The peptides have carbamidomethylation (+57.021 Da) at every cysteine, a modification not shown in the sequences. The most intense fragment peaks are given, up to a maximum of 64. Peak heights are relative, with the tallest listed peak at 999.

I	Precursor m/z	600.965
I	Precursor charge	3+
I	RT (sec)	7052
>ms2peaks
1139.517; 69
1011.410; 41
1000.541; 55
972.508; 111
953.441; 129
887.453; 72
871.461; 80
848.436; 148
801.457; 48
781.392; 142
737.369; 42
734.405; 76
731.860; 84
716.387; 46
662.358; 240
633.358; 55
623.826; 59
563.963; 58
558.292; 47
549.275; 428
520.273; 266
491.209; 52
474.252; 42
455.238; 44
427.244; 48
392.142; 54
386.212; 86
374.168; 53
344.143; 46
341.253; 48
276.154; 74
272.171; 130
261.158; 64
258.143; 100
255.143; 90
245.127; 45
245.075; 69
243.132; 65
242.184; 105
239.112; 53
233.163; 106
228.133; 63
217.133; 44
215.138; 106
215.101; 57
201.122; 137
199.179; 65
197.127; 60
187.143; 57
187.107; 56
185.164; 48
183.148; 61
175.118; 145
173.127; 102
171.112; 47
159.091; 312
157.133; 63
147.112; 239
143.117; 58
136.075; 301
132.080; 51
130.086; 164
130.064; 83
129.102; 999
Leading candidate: LGFHPGQSEWIYNPR (0.99)
Molecular formula: C84H117N23O22; Matched intensity: 33%; Bonds covered: 9 of 14; Organism: Sparus aurata; Neutral mass: 1799.873 Da
Explained peaks:
y4 549.28
Imm-W 159.09
Imm-Y 136.08
y5 662.36
y6 848.44
y1 175.12
y2 272.17
b9 953.44
y2-NH3 255.14
y3 386.21
b10 1139.52
a2 143.12
a4 427.24
b2 171.11
b4 455.24
b7 737.37
Likely interfering peptide: LKVDEFVTHTLPFEK, 3+, precursor 601.66. Ions: y1 147.11, b2 242.18, y2 276.15, b3 341.25, y4 520.27, y5 633.36, y6 734.41, y7 871.46, y8 972.51

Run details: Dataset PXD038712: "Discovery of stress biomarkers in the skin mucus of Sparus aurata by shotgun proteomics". Sample origin: Sparus aurata. Experimental condition: material: skin mucus; treatment: hypoxia. The proteins underwent trypsin digestion. Acquired on Q Exactive.